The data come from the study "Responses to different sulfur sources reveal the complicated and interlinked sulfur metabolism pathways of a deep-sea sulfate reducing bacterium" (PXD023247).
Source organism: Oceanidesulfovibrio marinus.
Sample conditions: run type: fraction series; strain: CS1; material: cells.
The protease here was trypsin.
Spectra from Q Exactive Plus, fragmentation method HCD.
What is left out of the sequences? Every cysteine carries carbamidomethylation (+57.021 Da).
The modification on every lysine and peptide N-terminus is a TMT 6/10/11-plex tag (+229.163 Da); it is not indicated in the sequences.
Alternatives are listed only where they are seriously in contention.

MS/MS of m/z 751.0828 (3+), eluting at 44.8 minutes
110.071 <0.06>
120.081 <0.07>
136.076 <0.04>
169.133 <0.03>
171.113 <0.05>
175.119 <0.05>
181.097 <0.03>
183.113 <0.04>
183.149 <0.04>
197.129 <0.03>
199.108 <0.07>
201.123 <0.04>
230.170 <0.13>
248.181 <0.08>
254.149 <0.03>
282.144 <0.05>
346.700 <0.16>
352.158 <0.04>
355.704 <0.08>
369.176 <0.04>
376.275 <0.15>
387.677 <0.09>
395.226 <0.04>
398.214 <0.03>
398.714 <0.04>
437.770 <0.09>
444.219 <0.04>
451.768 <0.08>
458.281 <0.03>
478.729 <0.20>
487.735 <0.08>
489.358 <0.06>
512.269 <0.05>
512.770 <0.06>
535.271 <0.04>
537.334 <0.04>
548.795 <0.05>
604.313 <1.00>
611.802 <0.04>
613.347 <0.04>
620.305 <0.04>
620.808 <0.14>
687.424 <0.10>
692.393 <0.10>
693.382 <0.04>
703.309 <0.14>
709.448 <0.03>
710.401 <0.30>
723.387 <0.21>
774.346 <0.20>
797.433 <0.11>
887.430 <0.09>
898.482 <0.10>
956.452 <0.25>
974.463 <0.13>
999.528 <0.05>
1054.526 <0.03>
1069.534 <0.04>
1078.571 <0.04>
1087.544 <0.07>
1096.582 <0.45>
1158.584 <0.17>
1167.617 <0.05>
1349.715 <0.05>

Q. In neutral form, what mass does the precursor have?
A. 2250.227 Da, calculated as (m/z − 1.00728) × 3.

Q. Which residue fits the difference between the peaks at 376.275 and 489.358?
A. The peaks are 113.083 apart, matching leucine or isoleucine (L/I) with residue mass 113.084.

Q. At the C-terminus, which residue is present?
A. Residue: lysine (K).

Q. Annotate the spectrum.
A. y1 (376.275) | y2 (489.358) | y4 (709.448) | y7 (1054.526) | y10 (1349.715) | b2 (458.281) | b4 (692.393) | b4++ (346.700) | b5++ (395.226) | b6++ (451.768) | y11-NH3++ (723.387) | Imm-H (110.071) | Imm-Y (136.076) | intact tag (230.170)

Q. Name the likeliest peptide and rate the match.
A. DLPHPLPVVDDDGYLK 99%

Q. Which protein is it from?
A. Glycine betaine/L-proline ABC transporter ATP-binding protein (DQK91_00750, A0A6P1ZPP9), residues 363 to 378.